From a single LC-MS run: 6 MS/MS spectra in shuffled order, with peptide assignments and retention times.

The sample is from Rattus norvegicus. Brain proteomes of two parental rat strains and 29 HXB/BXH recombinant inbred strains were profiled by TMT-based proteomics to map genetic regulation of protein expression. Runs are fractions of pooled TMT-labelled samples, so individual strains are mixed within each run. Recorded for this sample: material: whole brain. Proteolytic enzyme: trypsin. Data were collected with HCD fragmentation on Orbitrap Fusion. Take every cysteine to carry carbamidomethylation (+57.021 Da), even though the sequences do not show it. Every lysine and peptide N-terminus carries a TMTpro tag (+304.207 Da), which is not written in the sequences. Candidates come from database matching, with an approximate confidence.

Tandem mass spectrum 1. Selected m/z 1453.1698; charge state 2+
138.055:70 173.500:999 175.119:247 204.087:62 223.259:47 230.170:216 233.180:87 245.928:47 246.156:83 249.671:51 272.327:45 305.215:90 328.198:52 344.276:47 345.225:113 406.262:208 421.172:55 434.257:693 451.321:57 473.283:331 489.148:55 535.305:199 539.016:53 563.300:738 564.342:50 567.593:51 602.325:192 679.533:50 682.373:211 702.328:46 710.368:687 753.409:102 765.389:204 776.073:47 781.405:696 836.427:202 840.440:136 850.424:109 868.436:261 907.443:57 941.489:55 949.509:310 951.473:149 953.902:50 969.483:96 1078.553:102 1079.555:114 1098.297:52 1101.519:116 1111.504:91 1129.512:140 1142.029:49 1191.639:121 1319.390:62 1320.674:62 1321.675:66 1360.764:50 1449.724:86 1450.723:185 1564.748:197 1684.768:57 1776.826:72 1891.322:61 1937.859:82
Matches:
1. EEFASTCPDDEEIELAYEQVAR: very strong, 99%
Peak annotations: 175.119 y1+; 246.156 y2+; 305.215 tag ion; 328.198 y3-NH3+; 345.225 y3+; 406.262 a1+; 421.172 internal YEQ; 434.257 b1+; 473.283 y4+; 489.148 internal DDEE; 535.305 a2+; 563.300 b2+; 602.325 y5+; 682.373 a3+; 710.368 b3+; 753.409 a4+; 765.389 y6+; 781.405 b4+; 836.427 y7+; 840.440 a5+; 850.424 b5-H2O+; 868.436 b5+; 941.489 a6+; 949.509 y8+; 951.473 b6-H2O+; 969.483 b6+; 1078.553 y9+; 1079.555 y9+ M+1; 1101.519 a7+; 1111.504 b7-H2O+; 1129.512 b7+; 1191.639 y10+; 1320.674 y11+; 1321.675 y11+ M+1; 1449.724 y12+; 1564.748 y13+; 1776.826 y15+
Eluted at 81.6 min

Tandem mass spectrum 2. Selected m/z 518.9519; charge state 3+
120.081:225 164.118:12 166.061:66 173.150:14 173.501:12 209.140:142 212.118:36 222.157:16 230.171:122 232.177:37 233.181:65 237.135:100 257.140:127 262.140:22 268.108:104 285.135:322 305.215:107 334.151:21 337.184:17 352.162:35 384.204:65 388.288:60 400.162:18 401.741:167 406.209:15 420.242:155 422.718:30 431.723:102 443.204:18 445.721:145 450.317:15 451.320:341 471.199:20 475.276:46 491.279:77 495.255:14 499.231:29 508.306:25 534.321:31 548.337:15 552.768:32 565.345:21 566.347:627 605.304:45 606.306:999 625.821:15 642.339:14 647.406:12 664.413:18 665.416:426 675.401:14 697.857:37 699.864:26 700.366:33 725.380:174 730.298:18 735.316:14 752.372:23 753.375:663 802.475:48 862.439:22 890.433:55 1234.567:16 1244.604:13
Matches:
1. DADFHVDK: very strong, 99%
Peak annotations: 120.081 imm. F; 209.140 internal HV-CO; 237.135 internal HV; 257.140 internal FH-CO; 285.135 internal FH; 305.215 tag ion; 352.162 internal HVD; 384.204 internal FHV; 400.162 internal DFH; 401.741 y4++; 420.242 b1+; 445.721 b5++; 451.320 y1+; 471.199 internal ADFH; 475.276 y5++; 491.279 b2+; 495.255 b6++; 499.231 internal DFHV; 548.337 y2-H2O+; 552.768 b7++; 566.347 y2+; 606.306 b3+; 647.406 y3-H2O+; 665.416 y3+; 725.380 a4+; 753.375 b4+; 802.475 y4+; 862.439 a5+; 890.433 b5+
Eluted at 29.4 min

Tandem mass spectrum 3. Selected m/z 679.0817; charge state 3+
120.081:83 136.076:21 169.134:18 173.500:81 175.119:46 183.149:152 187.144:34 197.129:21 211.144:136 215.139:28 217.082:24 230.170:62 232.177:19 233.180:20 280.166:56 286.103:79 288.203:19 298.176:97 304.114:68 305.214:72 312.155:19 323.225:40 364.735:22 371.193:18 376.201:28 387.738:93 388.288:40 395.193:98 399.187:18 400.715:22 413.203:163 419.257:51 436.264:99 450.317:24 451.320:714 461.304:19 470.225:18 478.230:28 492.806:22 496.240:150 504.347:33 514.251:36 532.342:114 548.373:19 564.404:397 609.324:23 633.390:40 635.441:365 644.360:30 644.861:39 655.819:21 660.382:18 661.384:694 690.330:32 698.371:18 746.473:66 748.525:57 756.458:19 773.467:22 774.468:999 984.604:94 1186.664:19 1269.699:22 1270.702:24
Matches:
1. GGLELPLSDTLAIK: very strong, 99%
Peak annotations: 183.149 internal LP-CO; 187.144 internal TL-CO; 197.129 internal TL-H2O; 211.144 internal LP; 215.139 internal TL; 217.082 internal DT; 280.166 internal PLS-H2O; 286.103 internal SDT-H2O; 298.176 internal PLS; 304.114 internal SDT; 305.214 tag ion; 413.203 internal PLSD; 419.257 b2+; 451.320 y1+; 504.347 a3+; 514.251 internal PLSDT; 532.342 b3+; 564.404 y2+; 633.390 a4+; 635.441 y3+; 661.384 b4+; 746.473 a5+; 748.525 y4+; 756.458 b5-H2O+; 774.468 b5+; 984.604 b7+; 1186.664 b9+; 1269.699 b10-H2O+; 1270.702 b10-H2O+ M+1
Eluted at 91.8 min

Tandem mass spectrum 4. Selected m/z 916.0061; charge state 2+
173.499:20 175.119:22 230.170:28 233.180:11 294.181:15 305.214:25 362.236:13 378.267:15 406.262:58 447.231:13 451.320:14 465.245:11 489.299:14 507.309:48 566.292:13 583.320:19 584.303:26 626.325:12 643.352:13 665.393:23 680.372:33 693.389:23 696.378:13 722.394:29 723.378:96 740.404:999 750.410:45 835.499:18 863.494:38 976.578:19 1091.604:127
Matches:
1. TTWGILDPPVGNTR: very strong, 99%
Peak annotations: 175.119 y1+; 294.181 internal PPV; 305.214 tag ion; 378.267 a1+; 406.262 b1+; 447.231 y4+; 465.245 internal PPVGN; 489.299 b2-H2O+; 507.309 b2+; 566.292 internal PPVGNT; 626.325 y6-NH3+; 643.352 y6+; 665.393 a3+; 693.389 b3+; 722.394 y7-H2O+; 723.378 y7-NH3+; 740.404 y7+; 750.410 b4+; 835.499 a5+; 863.494 b5+; 976.578 b6+; 1091.604 b7+
Eluted at 70.3 min

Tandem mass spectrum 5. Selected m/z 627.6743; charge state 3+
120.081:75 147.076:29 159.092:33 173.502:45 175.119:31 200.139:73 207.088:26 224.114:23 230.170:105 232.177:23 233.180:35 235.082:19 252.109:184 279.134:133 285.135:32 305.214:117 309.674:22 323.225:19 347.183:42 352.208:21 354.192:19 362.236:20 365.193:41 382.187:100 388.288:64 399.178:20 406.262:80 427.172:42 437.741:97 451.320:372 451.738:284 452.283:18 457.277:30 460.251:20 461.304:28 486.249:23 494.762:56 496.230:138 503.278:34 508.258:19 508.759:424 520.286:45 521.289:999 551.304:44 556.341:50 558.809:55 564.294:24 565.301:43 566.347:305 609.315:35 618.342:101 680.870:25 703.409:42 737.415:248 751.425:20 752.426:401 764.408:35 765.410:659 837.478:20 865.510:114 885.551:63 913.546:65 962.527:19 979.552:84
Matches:
1. TDPFHNIWDK: very strong, 99%
Peak annotations: 120.081 imm. F; 159.092 imm. W; 224.114 internal HN-CO; 252.109 internal HN; 285.135 internal FH; 305.214 tag ion; 365.193 internal HNI; 382.187 internal PFH; 399.178 internal FHN; 406.262 b1+; 451.320 y1+; 451.738 b5++; 496.230 internal PFHN; 503.278 b2-H2O+; 508.759 b6++; 521.289 b2+; 558.809 y6++; 565.301 b7++; 566.347 y2+; 609.315 internal PFHNI; 618.342 b3+; 680.870 y8++; 737.415 a4+; 752.426 y3+; 765.410 b4+; 865.510 y4+; 962.527 y5-NH3+; 979.552 y5+
Eluted at 62.6 min

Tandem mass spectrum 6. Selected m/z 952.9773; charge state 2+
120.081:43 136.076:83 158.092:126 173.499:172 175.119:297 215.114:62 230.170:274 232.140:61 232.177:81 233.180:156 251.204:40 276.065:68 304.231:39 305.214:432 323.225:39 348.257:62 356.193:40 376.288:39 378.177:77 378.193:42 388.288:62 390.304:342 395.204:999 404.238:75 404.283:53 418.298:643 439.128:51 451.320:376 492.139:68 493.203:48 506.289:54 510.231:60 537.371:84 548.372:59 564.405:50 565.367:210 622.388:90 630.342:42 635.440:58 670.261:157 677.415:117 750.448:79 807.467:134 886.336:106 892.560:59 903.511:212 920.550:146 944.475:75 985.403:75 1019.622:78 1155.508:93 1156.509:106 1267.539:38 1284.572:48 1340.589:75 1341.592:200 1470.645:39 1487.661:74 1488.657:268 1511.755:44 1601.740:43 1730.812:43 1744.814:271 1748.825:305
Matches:
1. LFGQGLVSECDYGR: very strong, 99%
Peak annotations: 120.081 imm. F; 136.076 imm. Y; 158.092 y1-NH3+; 175.119 y1+; 215.114 y2-NH3+; 232.140 y2+; 276.065 internal CD; 305.214 tag ion; 356.193 internal GQGL; 378.177 y3-NH3+; 390.304 a1+; 395.204 y3+; 418.298 b1+; 439.128 internal CDY; 492.139 internal SECD; 493.203 y8++; 510.231 y4+; 537.371 a2+; 565.367 b2+; 622.388 b3+; 670.261 y5+; 750.448 b4+; 807.467 b5+; 886.336 y7+; 892.560 a6+; 920.550 b6+; 985.403 y8+; 1019.622 b7+; 1155.508 y10+; 1156.509 y10+ M+1; 1340.589 y12+; 1487.661 y13+
Eluted at 65.4 min